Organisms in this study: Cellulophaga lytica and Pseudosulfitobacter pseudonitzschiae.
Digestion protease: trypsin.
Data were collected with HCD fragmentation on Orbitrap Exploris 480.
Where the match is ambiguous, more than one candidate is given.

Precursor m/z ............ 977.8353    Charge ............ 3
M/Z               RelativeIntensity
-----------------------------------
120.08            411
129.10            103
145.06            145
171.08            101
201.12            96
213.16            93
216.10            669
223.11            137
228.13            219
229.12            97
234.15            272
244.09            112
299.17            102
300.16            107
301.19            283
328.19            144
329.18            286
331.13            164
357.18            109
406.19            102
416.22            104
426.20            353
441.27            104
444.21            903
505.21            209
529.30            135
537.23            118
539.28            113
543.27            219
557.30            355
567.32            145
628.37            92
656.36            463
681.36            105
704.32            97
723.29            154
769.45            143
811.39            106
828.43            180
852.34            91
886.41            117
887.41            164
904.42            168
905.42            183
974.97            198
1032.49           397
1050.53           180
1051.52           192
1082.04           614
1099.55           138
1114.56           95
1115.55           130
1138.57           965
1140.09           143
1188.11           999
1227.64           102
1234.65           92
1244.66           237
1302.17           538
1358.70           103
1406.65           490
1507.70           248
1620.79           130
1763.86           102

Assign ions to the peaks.
234.15 y2+ | 406.19 y4+ | 537.23 y5+ | 723.29 y7+ | 852.34 y8+ | 1406.65 y13+ | 1507.70 y14+ | 1620.79 y15+ | 974.97 y19++ | 1032.49 y20++ | 1082.04 y21++ | 1138.57 y22++ | 1188.11 y23++ | 1244.66 y24++ | 1302.17 y25++ | 1358.70 y26++ | 145.06 b2+ | 216.10 b3+ | 329.18 b4+ | 444.21 b5+ | 557.30 b6+ | 656.36 b7+ | 769.45 b8+ | 129.10 y1-H2O+ | 426.20 b5-H2O+ | 539.28 b6-H2O+ | 301.19 a4+ | 416.22 a5+ | 529.30 a6+ | 628.37 a7+ | 201.12 internal ID-CO | 213.16 internal IV | 229.12 internal ID | 300.16 internal AID | 328.19 internal DIV | 357.18 internal GAID | 441.27 internal IDIV

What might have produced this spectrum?
SGAIDIVIVDSVAALTPKSEIEGEMGDSK (confidence 99%)

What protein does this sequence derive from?
Protein RecA (recA, F0RHY0, Cellulophaga lytica), residues 156 to 184.

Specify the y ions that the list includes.
y2, y4, y5, y7, y8, y13, y14, y15, y19, y20, y21, y22, y23, y24, y25 and y26.